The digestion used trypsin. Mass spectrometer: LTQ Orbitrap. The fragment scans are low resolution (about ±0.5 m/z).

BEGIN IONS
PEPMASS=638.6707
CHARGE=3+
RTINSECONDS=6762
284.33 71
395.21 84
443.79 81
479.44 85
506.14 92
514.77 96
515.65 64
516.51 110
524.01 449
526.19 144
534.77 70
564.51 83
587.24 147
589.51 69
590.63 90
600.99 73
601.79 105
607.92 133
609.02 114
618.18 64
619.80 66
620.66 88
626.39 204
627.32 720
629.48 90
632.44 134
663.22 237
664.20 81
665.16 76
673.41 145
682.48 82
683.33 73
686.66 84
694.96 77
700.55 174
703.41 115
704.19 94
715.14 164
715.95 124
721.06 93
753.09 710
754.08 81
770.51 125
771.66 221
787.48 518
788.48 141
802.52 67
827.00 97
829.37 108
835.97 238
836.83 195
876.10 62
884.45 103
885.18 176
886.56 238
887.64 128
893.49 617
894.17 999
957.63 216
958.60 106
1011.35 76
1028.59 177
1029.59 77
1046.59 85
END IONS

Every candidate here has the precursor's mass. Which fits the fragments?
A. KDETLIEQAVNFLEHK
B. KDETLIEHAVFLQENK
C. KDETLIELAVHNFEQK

The answer is KDETLIEQAVNFLEHK, option A.

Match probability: 99%
Peak labels:
y2: 284.33
y3-H2O: 395.21
y8++ or b8++: 479.44
b9++ or y13+++: 514.77
y4: 526.19
b10++: 564.51
b5: 587.24
y10++: 607.92
y5: 673.41
b6-H2O: 682.48
b12++: 694.96
b6: 700.55
y12++: 721.06
y13++: 771.66
y6: 787.48
y6 iso1: 788.48
b7: 829.37
y14++: 835.97
b15++ or y15-H2O++: 884.45
y7: 886.56
y7 iso1: 887.64
y15++: 893.49
y8 or b8: 957.63
b9: 1028.59
b9 iso1: 1029.59